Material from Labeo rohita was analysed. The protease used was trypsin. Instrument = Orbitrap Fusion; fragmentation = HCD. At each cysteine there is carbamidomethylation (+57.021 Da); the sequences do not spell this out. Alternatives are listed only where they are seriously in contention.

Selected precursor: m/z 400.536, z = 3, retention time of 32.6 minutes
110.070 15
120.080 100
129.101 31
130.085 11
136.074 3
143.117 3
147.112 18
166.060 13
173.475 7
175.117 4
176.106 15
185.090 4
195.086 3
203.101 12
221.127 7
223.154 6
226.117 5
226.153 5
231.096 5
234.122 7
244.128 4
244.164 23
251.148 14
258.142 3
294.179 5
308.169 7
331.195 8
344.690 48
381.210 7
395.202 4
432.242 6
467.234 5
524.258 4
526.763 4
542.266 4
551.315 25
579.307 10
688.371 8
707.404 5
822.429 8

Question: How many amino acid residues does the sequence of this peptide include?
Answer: The peptide has 10 residues.

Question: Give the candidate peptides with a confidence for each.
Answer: FTEDKFTSPK
Posterior probability: 0.99

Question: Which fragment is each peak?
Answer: 120.080 imm F, 129.101 y1-18, 130.085 y1-17, 147.112 y1, 185.090 SP internal, 203.101 TE-28 internal, 221.127 a2, 226.153 y2-18, 231.096 TE internal, 244.128 DK internal, 244.164 y2, 331.195 y3, 432.242 y4, 467.234 y8-18(2+), 526.763 y9(2+), 579.307 y5, 707.404 y6, 822.429 y7

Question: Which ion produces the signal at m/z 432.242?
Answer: The peak at m/z 432.242 is y4: the last 4 residues (TSPK), charge 1+.

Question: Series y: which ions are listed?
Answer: y1, y2, y3, y4, y5, y6, y7 and y9.

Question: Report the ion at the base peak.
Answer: The ion imm F accounts for m/z 120.080: the immonium ion of phenylalanine.

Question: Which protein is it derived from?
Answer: Protein disulfide-isomerase (H4Q32_018388, A0ABQ8LC66), residues 277 to 286; number of other genes with the same peptide: 1.